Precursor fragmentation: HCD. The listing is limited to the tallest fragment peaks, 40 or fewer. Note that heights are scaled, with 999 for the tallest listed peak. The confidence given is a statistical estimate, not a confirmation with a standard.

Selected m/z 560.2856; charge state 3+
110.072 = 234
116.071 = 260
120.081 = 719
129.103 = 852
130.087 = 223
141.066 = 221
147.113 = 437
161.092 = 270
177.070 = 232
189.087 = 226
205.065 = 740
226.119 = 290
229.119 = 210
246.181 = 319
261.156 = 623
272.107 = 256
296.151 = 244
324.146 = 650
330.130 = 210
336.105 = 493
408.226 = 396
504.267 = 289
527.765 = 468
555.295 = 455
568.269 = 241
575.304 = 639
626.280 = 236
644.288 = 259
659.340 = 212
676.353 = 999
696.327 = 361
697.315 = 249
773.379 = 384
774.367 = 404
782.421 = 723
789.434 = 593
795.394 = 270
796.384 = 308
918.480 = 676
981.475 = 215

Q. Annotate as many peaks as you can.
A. 147.11: y1 +K, 246.18: y2 +V, 504.27: y4 +EE, 575.30: y5 +A, 676.35: y6 +T, 789.43: y7 +L, 918.48: y8 +E, 189.09: b2 +ST, 129.10: y1-H2O, 130.09: y1-NH3, 644.29: b7-H2O, 161.09: a2, 330.13: AEE internal

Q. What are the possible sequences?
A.
  STGETSVVELTAEEVK (firm, 99%)
Looks chimeric with: M[Oxidation]GMGAVFFNK (2+), giving 205.07: b2, 261.16: y2, 336.11: b3, 408.23: y3, 555.30: y4, 782.42: y7